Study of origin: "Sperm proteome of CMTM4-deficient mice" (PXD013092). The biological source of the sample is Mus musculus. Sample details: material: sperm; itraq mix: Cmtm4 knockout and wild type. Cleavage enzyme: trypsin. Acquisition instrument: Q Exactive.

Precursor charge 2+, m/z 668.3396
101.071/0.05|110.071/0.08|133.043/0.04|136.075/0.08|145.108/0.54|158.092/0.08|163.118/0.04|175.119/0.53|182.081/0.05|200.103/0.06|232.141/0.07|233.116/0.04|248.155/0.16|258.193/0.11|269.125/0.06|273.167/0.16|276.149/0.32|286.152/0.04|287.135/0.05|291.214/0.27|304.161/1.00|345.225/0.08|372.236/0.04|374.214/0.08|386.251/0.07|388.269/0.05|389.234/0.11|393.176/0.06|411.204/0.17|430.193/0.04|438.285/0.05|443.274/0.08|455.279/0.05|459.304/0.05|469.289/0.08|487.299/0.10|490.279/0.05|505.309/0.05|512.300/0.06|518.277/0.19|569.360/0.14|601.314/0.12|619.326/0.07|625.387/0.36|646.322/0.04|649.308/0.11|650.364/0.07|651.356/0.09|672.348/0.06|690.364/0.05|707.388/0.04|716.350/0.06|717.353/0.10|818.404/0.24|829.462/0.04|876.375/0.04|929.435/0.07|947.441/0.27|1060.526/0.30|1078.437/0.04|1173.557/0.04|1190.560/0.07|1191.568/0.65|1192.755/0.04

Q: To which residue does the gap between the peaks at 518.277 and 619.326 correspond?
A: Between the peaks lies a gap of 101.049, matching threonine (T), for which the residue mass is 101.048.

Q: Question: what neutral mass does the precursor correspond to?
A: The m/z less the proton mass (1.00728), all multiplied by 2, is 1334.665 Da.

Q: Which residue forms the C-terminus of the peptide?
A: Arginine, written R.

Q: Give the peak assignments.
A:
101.071 immonium Q
145.108 whole tag
158.092 y1-17
175.119 y1
200.103 internal AQ
248.155 a1
276.149 b1
286.152 y2-18
287.135 y2-17
304.161 y2
389.234 b2
430.193 internal ETAQ
490.279 a3
518.277 b3
601.314 b4-18
619.326 b4
646.322 y5
672.348 b5-18
690.364 b5
717.353 y6
929.435 y8-18
947.441 y8
1060.526 y9

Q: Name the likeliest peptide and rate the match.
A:
* [+144.1021]-MIETAQVDER | 99%

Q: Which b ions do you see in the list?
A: b1, b2, b3, b4 and b5.

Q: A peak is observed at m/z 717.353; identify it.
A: The peak at m/z 717.353 is y6: the last 6 residues (AQVDER), charge 1+.

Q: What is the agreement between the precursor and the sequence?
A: Against the calculated m/z of 668.3384, the error is +1.8 ppm.

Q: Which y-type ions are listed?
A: y1, y2, y5, y6, y8 and y9.